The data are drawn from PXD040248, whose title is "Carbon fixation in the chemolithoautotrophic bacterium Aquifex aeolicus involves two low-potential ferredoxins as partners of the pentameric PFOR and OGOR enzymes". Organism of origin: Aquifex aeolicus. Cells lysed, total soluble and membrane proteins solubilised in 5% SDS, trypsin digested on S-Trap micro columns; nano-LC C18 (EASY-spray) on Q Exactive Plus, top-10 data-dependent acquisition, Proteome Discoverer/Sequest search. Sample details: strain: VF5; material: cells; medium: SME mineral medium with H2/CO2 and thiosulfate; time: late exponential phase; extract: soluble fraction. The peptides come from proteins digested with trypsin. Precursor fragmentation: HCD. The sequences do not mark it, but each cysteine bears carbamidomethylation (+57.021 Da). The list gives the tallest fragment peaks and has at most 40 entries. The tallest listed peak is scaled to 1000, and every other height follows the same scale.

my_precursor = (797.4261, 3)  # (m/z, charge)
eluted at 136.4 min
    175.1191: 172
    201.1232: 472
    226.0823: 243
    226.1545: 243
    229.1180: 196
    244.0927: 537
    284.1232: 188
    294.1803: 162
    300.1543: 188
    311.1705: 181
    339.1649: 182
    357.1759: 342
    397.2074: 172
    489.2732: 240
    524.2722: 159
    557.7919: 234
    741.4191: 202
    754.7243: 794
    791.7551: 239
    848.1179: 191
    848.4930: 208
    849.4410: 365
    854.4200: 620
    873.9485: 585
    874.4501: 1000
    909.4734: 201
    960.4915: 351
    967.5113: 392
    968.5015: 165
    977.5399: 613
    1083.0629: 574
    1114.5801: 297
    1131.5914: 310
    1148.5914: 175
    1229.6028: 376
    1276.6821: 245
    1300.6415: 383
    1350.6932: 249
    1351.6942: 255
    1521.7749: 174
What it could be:
* KPPVNIAQELADFLSKDETFK, 99%
Mods: none; Formula: C109H172N26O34; Calculated monoisotopic mass: 2389.2529 Da; Error: +1.5 ppm; Cleavages seen: 11 of 20; Source protein: Arginine--tRNA ligase (argS, O67068); Protein's organism: Aquifex aeolicus; Measured neutral mass: 2389.256 Da
Identified fragments:
y2+ +FK: 294.1803
y4+ +ET: 524.2722
y7+ +SKD: 854.4200
y8+ +L: 967.5113
y9+ +F: 1114.5801
y9++: 557.7919
y10+ +D: 1229.6028
y11+ +A: 1300.6415
y19++: 1083.0629
y20++ +P: 1131.5914
y20+++: 754.7243
b2+ +KP: 226.1545
b8+: 848.4930
b9+ +E: 977.5399
b9++: 489.2732
b12+ +LAD: 1276.6821
p-NH3+++: 791.7551
internal LS: 201.1232
internal LAD: 300.1543
internal PVN: 311.1705